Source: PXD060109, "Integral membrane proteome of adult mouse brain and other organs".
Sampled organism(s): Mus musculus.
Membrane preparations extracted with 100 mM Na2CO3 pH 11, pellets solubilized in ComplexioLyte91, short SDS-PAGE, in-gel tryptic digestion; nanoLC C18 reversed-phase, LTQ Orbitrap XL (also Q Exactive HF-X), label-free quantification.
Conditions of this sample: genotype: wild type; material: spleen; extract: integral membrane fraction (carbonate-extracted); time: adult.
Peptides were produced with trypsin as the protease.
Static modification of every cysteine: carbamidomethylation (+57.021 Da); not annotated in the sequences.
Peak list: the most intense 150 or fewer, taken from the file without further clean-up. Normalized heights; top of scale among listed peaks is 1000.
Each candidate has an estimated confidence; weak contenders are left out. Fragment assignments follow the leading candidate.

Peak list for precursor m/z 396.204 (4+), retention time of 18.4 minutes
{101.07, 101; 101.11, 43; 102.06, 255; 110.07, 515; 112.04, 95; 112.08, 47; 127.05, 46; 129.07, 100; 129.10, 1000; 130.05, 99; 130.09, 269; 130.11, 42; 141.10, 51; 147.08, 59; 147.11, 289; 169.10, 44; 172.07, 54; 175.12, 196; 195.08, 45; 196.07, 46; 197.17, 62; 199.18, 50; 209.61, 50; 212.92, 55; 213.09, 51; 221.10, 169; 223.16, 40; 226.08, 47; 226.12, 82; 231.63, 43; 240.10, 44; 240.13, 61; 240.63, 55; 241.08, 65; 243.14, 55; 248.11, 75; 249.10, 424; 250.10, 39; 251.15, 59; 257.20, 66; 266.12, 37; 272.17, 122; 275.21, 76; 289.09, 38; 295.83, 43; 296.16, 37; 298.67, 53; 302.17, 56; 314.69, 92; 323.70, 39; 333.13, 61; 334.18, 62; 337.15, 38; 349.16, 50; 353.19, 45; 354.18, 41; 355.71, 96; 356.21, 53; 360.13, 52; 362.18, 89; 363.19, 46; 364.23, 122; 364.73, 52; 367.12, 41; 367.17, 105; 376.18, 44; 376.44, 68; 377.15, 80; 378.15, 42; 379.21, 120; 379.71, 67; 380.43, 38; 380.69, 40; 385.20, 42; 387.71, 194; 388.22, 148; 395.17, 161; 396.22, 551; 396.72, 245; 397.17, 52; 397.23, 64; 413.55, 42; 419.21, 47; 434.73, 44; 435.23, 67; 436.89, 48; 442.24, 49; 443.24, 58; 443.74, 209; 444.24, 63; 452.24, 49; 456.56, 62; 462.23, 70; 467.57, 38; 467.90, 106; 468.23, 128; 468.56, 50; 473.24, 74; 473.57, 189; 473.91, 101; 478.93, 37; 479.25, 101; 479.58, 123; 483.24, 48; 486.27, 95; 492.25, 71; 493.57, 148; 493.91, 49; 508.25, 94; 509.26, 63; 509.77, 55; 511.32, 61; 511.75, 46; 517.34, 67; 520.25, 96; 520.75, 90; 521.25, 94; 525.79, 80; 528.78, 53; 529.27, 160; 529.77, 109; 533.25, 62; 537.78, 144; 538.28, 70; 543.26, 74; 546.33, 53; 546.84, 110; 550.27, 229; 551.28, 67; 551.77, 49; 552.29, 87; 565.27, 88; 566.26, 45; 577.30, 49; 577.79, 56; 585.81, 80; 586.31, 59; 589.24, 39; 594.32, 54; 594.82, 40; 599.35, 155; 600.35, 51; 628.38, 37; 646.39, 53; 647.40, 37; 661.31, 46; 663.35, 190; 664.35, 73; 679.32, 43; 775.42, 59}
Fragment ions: 147.11 [y_1], 275.21 [y_2], 517.34 [y_4], 646.39 [y_5], 323.70 [y_5^2], 775.42 [y_6], 388.22 [y_6^2], 452.24 [y_7^2], 509.26 [y_8^2], 537.78 [y_9^2], 594.32 [y_10^2], 442.24 [y_11^3], 130.05 [b_1], 508.25 [b_4], 565.27 [b_5], 679.32 [b_6], 129.10 [y_1-18], 130.09 [y_1-17], 257.20 [y_2-18], 628.38 [y_5-18], 314.69 [y_5-18^2], 379.21 [y_6-18^2], 443.24 [y_7-18^2], 443.74 [y_7-17^2], 528.78 [y_9-18^2], 529.27 [y_9-17^2], 585.81 [y_10-17^2], 240.10 [b_2-18], 241.08 [b_2-17], 377.15 [b_3-18], 661.31 [b_6-18], 102.06 [a_1], 367.17 [a_3], 101.07 [imm. Q], 101.11 [imm. K], 110.07 [imm. H], 130.11 [y_1-18+i], 379.71 [y_6-18^2+i], 444.24 [y_7-17^2+i], 529.77 [y_9-17^2+i], 538.28 [y_9^2+i], 586.31 [y_10-17^2+i], 594.82 [y_10^2+i], 647.40 [y_5+i]
Sequence: (fo)-TQHIGNQEENKKK - 0.65 or T(fo)QHIGNQEENKKK - 0.15
Measured neutral mass: 1580.787 Da